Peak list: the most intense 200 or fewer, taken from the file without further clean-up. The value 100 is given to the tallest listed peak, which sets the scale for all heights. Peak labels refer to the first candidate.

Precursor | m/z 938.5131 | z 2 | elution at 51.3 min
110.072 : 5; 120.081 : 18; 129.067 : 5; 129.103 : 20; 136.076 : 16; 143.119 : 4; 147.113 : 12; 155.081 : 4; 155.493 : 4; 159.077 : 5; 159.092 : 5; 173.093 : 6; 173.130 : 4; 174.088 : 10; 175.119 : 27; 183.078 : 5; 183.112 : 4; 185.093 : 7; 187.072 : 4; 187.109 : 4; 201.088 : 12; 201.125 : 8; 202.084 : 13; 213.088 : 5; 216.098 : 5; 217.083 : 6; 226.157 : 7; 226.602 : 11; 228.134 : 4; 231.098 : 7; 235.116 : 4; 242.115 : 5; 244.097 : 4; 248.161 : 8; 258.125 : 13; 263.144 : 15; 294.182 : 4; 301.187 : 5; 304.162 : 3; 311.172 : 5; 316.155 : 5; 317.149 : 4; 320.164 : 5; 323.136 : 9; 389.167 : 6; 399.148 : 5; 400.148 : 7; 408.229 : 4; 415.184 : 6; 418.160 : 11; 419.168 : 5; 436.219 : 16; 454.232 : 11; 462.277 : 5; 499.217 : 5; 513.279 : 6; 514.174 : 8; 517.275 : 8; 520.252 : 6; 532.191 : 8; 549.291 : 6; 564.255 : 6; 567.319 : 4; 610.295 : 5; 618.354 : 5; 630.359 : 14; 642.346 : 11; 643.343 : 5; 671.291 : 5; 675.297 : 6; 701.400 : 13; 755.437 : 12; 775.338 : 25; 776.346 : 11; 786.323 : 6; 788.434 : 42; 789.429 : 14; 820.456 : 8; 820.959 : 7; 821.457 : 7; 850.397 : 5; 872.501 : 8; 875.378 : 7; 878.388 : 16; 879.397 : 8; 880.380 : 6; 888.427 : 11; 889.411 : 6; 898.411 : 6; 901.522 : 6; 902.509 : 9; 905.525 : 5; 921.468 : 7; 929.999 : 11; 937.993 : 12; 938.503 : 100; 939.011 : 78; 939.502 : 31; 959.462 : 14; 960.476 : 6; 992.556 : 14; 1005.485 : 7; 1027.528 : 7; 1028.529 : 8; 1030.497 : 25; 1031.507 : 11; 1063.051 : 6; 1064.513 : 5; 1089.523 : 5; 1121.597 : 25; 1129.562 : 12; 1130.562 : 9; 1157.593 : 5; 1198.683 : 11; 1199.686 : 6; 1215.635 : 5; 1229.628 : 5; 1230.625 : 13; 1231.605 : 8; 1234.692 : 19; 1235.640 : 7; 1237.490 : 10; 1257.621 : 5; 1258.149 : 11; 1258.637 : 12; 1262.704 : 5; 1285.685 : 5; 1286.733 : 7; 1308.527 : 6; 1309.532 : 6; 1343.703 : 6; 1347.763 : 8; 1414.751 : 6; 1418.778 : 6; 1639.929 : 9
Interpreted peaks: 175.119 y1, 905.525 y8, 992.556 y9, 1121.597 y10, 1234.692 y11, 1347.763 y12, 642.346 b6, 755.437 b7, 1028.529 b10, 701.400 y13-NH3²⁺, 183.112 b2-NH3, 311.172 b3-H2O, 301.187 a3, 929.999 prec-NH3²⁺, 136.076 imm. Y
Rank 1: KAEEALIESGLNYAIVR
Estimated probability: 99%
Alternative assignments: -
Modified residues: none
Formula: C83H138N22O27
Monoisotopic mass: 1875.0102 Da
Precursor error: +0.8 ppm
Share of listed intensity explained: 14%
Bonds covered: 7 of 16
Residues whose order the peaks leave open: K1-A5, L11-V16

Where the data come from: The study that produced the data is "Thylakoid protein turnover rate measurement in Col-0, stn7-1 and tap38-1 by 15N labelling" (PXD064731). organism=Arabidopsis thaliana. Conditions of this sample: strain: Col-0; genotype: wild type; treatment: 15N metabolic labelling. Proteins were proteolysed with trypsin. How were the spectra acquired? On Orbitrap Exploris 240, using HCD.